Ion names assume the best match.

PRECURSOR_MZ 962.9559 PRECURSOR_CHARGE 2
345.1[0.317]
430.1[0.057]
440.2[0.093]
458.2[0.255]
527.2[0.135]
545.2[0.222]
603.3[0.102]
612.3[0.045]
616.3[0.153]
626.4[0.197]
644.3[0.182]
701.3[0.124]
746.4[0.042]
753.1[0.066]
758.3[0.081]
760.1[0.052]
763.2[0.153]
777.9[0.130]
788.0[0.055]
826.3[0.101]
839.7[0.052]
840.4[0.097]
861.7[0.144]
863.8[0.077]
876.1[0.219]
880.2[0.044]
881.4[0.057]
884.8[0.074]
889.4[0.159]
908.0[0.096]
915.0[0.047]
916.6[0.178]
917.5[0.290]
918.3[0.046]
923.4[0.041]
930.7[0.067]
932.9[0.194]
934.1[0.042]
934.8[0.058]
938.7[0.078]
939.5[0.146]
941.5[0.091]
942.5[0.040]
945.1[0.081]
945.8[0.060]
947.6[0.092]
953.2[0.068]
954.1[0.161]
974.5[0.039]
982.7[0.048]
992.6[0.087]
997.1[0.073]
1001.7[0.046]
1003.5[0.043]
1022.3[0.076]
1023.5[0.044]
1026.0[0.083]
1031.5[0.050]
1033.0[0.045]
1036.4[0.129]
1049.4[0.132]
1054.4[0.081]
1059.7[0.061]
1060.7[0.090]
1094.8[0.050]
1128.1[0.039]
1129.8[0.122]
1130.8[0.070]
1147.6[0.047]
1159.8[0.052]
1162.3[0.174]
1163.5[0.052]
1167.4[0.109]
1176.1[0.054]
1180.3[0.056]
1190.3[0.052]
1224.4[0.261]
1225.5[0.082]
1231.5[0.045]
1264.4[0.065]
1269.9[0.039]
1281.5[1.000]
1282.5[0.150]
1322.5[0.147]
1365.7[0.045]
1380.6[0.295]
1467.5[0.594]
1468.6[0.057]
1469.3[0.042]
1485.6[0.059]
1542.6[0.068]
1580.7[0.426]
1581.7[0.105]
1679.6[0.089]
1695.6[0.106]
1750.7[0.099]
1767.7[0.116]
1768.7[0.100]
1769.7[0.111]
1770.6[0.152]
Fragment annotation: 1281.5 y11+ | 1467.5 y13+ | 1580.7 y14+ | 345.1 b1+ | 1380.6 y12+ | 1224.4 y10+ | 458.2 b2+ | 545.2 b3+ | 876.1 b14++ | 626.4 b4-H2O+ | 644.3 b4+ | 954.1 parent-H2O++ | 889.4 b7+ | 616.3 a4+ | 763.2 y6+ | 1282.5 y11+ iso1 | 1322.5 b10+ | 527.2 b3-H2O+ | 1049.4 b8+ | 1036.4 y8+ | 701.3 b5+ | 1167.4 y9+ | 1581.7 y14+ iso1 | 603.3 y5+ | 1750.7 b14+ | 840.4 b13++ | 440.2 y4+ or b2-H2O+ | 1679.6 b13+ | 1225.5 y10+ iso1 | 758.3 b6+ | 1542.6 b12+ | 1264.4 y11-NH3+ | 1485.6 b11+ | 1468.6 y13+ iso1 | 430.1 a2+ | 1031.5 b8-H2O+
Hits:
1. (+229.16)-DISVGGMC(+57.02)IC(+57.02)YGHAR, probability 0.99
Formula: C77[13C]4H130N23[15N]O24S3; Intensity explained: 57%; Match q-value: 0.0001; Species: Homo sapiens; Neutral mass: 1923.897 Da; Residues whose order the peaks leave open: none

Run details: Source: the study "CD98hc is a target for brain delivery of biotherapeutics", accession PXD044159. Sample species: Homo sapiens. Digest: trypsin. For these measurements the instrument was Orbitrap Fusion and fragmentation was done by CID. The fragment scans are low resolution (about ±0.5 m/z).